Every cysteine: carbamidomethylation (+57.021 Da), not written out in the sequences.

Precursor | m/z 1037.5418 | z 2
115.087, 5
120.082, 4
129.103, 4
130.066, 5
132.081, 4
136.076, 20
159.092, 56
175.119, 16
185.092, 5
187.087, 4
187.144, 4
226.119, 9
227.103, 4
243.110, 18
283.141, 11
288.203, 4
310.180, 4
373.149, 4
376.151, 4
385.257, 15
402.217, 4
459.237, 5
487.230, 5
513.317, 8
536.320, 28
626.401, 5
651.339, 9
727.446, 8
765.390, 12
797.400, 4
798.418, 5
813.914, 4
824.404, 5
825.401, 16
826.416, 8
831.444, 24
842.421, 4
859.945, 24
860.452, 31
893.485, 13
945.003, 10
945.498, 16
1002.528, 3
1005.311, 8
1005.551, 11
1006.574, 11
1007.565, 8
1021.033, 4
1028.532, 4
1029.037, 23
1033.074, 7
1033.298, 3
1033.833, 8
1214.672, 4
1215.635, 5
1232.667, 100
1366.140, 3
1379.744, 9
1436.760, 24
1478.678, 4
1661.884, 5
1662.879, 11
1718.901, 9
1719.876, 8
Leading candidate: ANGLGPQGFPELKNDTFLR, 0.99
Formula: C93H144N26O28
Calculated mass: 2073.0643 Da
Precursor error: +2.3 ppm
Explained intensity: 62%
Species: Homo sapiens
Precursor neutral mass: 2073.069 Da
Peak identities: y1+ at 175.12 | y2+ at 288.20 | y4+ at 536.32 | y5+ at 651.34 | y6+ at 765.39 | y7+ at 893.49 | y8+ at 1006.57 | y10+ at 1232.67 | y11+ at 1379.74 | y12+ at 1436.76 | y14+ at 1661.88 | y14++ at 831.44 | y15+ at 1718.90 | y15++ at 859.95 | y17++ at 945.00 | b3+ at 243.11 | b9+ at 842.42 | y10-H2O+ at 1214.67 | y10-NH3+ at 1215.64 | b9-H2O+ at 824.40 | b9-NH3+ at 825.40 | parent-H2O++ at 1028.53 | parent-NH3++ at 1029.04 | internal-PQ at 226.12 | internal-PE at 227.10 | internal-GPQ at 283.14 | immonium F at 120.08 | y15++ M+1 at 860.45 | y17++ M+1 at 945.50

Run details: Organism: Homo sapiens. Fragmentation type: HCD.